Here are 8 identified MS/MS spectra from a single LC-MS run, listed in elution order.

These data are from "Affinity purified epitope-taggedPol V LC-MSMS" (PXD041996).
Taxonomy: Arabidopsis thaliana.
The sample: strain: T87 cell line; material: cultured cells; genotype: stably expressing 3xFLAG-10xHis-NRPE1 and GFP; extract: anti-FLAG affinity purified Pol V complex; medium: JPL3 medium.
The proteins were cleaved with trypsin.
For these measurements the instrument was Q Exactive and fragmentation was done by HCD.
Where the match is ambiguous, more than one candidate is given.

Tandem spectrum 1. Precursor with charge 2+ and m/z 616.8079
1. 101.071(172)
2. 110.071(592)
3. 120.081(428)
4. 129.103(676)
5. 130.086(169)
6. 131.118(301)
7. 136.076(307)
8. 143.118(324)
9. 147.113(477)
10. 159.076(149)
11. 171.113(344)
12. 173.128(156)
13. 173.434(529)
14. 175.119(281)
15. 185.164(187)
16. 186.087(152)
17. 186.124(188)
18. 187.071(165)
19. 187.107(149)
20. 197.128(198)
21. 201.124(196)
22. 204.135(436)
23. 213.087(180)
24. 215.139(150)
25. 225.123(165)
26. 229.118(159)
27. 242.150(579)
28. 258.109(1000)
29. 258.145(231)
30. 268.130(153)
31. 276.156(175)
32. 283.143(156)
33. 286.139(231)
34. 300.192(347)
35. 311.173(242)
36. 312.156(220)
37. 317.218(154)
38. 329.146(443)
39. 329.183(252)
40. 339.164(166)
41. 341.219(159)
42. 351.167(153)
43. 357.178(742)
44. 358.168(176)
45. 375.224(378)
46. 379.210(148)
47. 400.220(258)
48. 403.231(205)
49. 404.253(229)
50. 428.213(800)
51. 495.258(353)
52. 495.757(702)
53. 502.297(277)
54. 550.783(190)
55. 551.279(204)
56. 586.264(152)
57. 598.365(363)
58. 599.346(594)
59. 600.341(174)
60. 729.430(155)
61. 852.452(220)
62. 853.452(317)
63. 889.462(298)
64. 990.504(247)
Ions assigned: y1 (175.12); y3 (403.23); y4 (502.30); y6 (729.43); y7 (889.46); b2 (159.08); y5-NH3 (598.37); imm. Q (101.07)
Sequence: TGGQC(cam)NLVVER - 0.85
Molecular formula: C49H85N17O18S
Matched intensity: 10%
Precursor neutral mass: 1231.601 Da
Peptide ends: one end was not made by the enzyme

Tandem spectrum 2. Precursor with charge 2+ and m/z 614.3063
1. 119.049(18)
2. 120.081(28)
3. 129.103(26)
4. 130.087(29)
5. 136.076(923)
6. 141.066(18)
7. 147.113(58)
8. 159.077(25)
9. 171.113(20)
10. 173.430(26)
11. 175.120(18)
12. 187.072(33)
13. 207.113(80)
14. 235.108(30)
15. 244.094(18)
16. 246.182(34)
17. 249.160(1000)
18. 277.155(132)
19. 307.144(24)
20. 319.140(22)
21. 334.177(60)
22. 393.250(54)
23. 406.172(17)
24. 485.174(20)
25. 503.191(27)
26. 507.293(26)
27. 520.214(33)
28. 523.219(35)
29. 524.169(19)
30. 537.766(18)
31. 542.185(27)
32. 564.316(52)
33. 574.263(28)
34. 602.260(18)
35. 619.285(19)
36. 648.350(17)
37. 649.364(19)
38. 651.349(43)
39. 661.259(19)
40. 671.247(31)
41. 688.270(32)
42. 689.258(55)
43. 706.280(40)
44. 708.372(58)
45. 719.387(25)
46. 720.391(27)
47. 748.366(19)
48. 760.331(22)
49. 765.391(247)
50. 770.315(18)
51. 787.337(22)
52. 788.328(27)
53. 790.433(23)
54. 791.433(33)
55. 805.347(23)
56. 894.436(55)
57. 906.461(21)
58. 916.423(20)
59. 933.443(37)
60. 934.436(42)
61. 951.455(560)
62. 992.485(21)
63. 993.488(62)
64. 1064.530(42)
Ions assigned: y1 (147.11); y2 (246.18); y3 (393.25); y4 (507.29); y5 (564.32); y6 (651.35); y7 (708.37); y8 (765.39); y9 (894.44); y10 (951.46); y11 (1064.53); b2 (277.16); b3 (334.18); y1-H2O (129.10); y1-NH3 (130.09); y8-NH3 (748.37); y10-H2O (933.44); y10-NH3 (934.44); a2 (249.16); int GE-CO (159.08); int IG (171.11); int GE (187.07); int GEG (244.09); int GNF (319.14); int SGNF (406.17); imm. F (120.08); imm. Y (136.08)
Sequence: YIGEGGSGNFVK - 0.99
Molecular formula: C55H82N14O18
Matched intensity: 78%
Precursor neutral mass: 1226.598 Da
Peptide ends: one end was not made by the enzyme

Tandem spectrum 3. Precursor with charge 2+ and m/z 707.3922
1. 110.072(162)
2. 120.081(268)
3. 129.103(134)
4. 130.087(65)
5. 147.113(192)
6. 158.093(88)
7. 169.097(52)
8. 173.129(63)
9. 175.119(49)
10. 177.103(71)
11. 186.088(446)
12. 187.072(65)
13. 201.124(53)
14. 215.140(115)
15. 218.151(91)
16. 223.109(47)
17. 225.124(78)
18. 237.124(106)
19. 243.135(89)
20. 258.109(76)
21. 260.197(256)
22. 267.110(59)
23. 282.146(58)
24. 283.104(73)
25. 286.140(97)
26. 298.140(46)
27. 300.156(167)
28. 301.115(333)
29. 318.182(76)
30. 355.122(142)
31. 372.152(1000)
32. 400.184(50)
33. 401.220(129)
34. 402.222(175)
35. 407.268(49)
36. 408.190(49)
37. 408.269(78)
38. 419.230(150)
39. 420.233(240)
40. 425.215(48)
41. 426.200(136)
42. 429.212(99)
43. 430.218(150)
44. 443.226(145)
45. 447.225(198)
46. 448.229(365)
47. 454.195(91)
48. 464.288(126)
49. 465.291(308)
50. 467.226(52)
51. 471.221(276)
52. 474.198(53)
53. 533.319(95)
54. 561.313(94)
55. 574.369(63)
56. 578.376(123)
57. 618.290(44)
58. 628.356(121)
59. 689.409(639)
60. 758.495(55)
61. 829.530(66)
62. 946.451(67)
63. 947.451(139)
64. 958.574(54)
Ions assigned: y1 (175.12); y5 (574.37); y7 (758.50); y8 (829.53); y9 (958.57); y12(2+) (628.36); y1-NH3 (158.09)
Sequence: SAPAEEAAISALKR - 0.85
Molecular formula: C60H104N18O21
Matched intensity: 5%
Precursor neutral mass: 1412.770 Da
Peptide ends: one end was not made by the enzyme

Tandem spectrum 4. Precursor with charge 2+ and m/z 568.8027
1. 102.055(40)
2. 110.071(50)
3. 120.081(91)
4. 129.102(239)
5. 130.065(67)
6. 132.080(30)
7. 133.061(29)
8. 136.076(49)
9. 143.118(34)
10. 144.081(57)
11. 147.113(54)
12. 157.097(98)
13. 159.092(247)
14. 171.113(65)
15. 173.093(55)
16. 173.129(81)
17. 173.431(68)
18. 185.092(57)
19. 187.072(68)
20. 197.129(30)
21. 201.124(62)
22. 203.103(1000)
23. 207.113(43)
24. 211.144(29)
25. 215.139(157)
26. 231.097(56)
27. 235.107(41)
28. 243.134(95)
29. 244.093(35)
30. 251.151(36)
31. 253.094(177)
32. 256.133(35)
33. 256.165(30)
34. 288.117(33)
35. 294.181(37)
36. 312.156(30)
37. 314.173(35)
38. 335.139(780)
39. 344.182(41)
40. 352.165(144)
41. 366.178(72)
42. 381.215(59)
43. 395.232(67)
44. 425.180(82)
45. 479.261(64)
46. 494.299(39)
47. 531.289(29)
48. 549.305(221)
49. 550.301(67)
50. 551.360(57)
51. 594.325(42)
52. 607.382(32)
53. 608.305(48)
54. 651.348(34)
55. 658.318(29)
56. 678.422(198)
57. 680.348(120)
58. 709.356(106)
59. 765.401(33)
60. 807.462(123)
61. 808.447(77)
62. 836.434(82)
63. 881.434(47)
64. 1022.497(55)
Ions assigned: y2 (173.09); y3 (288.12); y4 (425.18); y6 (651.35); y8 (881.43); b2 (157.10); b3 (256.17); b10(2+) (531.29); a2 (129.10); imm. E (102.06); imm. H (110.07)
Sequence: GVVTEIIHDPG - 0.85; else LGEGVMPASFK with an M+1 precursor - 0.05
More than one peptide fits the precursor and some of the fragments.
Molecular formula: C50H81N13O17
Matched intensity: 12%
Precursor neutral mass: 1135.591 Da
Peptide ends: one end was not made by the enzyme

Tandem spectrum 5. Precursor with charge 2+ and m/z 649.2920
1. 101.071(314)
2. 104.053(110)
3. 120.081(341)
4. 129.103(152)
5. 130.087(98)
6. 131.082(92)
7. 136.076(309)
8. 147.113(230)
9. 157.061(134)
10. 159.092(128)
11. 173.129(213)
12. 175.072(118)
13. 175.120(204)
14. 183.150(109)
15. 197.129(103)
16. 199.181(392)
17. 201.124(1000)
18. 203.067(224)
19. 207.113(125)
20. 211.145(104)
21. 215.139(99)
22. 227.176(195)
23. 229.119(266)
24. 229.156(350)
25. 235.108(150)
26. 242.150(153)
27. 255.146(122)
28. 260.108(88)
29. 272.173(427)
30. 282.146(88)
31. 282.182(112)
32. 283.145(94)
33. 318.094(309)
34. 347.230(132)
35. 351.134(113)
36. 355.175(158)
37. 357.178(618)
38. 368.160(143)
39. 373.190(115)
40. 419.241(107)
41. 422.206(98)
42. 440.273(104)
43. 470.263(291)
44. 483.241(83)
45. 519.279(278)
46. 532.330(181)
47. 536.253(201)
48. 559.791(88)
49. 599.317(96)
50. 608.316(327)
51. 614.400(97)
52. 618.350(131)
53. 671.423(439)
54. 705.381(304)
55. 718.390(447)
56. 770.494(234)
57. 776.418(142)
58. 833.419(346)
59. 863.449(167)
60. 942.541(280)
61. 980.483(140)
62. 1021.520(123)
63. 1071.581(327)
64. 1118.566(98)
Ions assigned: y1 (175.12); y2 (272.17); y3 (419.24); y4 (532.33); y6 (718.39); y7 (833.42); y8 (980.48); b2 (203.07); b3 (318.09); y2-NH3 (255.15); a2 (175.07); imm. F (120.08)
Sequence: SDDFDGELFPR - 0.99
Molecular formula: C57H80N14O21
Matched intensity: 22%
Precursor neutral mass: 1296.569 Da
Peptide ends: one end was not made by the enzyme

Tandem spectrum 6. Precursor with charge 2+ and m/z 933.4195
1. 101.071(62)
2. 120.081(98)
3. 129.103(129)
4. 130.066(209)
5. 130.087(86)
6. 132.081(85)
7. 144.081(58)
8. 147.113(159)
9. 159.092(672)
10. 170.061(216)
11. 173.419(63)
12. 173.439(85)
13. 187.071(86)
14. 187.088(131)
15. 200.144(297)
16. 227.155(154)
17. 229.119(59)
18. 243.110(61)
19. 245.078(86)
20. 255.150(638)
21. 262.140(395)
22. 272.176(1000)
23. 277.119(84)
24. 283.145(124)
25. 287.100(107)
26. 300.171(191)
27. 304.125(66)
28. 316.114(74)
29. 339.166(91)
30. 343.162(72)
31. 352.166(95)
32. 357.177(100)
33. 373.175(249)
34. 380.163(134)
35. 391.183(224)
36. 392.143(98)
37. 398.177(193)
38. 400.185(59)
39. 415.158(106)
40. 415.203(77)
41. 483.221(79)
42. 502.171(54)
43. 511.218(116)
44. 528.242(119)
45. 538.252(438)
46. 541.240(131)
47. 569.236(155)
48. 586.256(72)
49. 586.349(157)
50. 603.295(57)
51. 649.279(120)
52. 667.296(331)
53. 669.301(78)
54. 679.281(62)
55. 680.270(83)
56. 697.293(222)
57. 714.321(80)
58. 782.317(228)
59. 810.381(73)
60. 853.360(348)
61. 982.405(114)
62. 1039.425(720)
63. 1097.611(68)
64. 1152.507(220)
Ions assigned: y1 (147.11); y2 (262.14); y3 (391.18); y4 (538.25); y5 (667.30); y6 (782.32); y7 (853.36); y8 (982.41); y9 (1039.43); y10 (1152.51); b2 (300.17); b3 (415.20); b6 (714.32); y1-H2O (129.10); y1-NH3 (130.09); y3-H2O (373.18); y5-H2O (649.28); b5-NH3 (569.24); b6-NH3 (697.29); b7-NH3 (810.38); a2 (272.18); int GE (187.07); int LD (229.12); int NQ (243.11); int DE (245.08); int EF (277.12); int DGN (287.10); int EAD (316.11); int DEF (392.14); int LDGN (400.19); int DGNQ (415.16); imm. Q (101.07); imm. F (120.08); imm. W (159.09)
Sequence: WLDGNQLGEADEFEDK - 0.99
Molecular formula: C81H116N20O31
Matched intensity: 65%
From protein: Heat shock 70 kDa protein 2 (HSP70-2, P22954)
Precursor neutral mass: 1864.824 Da
Peptide ends: one end was not made by the enzyme

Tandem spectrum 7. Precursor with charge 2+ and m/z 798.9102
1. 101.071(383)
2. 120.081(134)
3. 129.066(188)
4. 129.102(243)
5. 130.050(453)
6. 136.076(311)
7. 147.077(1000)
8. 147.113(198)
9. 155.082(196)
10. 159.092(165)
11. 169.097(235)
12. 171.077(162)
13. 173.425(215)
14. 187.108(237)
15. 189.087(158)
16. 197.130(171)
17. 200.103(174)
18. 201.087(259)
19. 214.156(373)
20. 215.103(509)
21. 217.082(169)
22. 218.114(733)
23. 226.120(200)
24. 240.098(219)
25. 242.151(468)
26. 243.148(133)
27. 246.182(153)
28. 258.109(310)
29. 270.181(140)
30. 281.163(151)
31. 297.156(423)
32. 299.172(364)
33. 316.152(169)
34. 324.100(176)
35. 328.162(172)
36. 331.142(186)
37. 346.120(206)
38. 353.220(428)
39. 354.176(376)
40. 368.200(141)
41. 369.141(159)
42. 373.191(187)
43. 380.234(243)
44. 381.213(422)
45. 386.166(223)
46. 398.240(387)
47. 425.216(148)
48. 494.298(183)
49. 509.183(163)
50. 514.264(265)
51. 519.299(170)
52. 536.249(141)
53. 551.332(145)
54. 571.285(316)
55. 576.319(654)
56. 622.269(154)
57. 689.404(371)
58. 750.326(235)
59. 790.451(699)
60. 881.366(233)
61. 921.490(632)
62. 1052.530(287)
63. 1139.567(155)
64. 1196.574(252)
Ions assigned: y1 (147.08); y2 (218.11); y5 (514.26); y6 (571.29); b2 (242.15); b3 (299.17); b4 (398.24); y1-H2O (129.07); y1-NH3 (130.05); y2-H2O (200.10); y2-NH3 (201.09); y3-H2O (328.16); b3-H2O (281.16); b4-H2O (380.23); b4-NH3 (381.21); b5-NH3 (494.30); a1 (101.07); a2 (214.16); int GPA (226.12); int IGV (270.18); int PAQ (297.16); int WGS (331.14); int QGPA (354.18); imm. W (159.09)
Sequence: QIGVIGWGSQGPAQAQ - 0.90
Molecular formula: C70H109N21O22
Matched intensity: 45%
From protein: Ketol-acid reductoisomerase, chloroplastic (At3g58610, Q05758)
Precursor neutral mass: 1595.806 Da
Peptide ends: one end was not made by the enzyme

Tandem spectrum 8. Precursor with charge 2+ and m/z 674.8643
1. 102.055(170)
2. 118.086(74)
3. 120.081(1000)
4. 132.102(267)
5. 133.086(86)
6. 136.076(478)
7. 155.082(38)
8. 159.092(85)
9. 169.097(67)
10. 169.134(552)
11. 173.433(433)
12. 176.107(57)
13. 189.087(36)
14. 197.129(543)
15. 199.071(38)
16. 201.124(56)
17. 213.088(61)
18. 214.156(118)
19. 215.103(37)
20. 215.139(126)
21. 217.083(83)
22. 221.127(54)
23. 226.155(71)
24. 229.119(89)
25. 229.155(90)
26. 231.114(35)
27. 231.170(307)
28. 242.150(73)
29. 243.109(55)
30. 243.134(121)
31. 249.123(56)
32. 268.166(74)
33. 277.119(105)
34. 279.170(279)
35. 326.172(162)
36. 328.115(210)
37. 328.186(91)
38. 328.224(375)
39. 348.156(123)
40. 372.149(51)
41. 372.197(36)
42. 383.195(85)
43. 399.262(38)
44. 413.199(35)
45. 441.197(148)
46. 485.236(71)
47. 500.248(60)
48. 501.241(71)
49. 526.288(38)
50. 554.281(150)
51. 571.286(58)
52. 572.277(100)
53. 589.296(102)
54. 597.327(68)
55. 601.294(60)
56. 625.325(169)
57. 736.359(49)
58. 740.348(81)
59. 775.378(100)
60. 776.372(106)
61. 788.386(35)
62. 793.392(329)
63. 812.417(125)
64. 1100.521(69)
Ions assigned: y1 (118.09); y2 (231.17); b2 (242.15); b5 (589.30); b6 (736.36); b7 (793.39); b3-NH3 (372.20); b4-H2O (500.25); b4-NH3 (501.24); b5-H2O (571.29); b5-NH3 (572.28); b7-H2O (775.38); b7-NH3 (776.37); a2 (214.16); int PVE (326.17); int FEA (348.16); int GPVE (383.20); imm. E (102.06); imm. F (120.08)
Sequence: QIFEAFGPVELV - 0.99
Molecular formula: C65H97N13O18
Matched intensity: 35%
Precursor neutral mass: 1347.714 Da
Peptide ends: one end was not made by the enzyme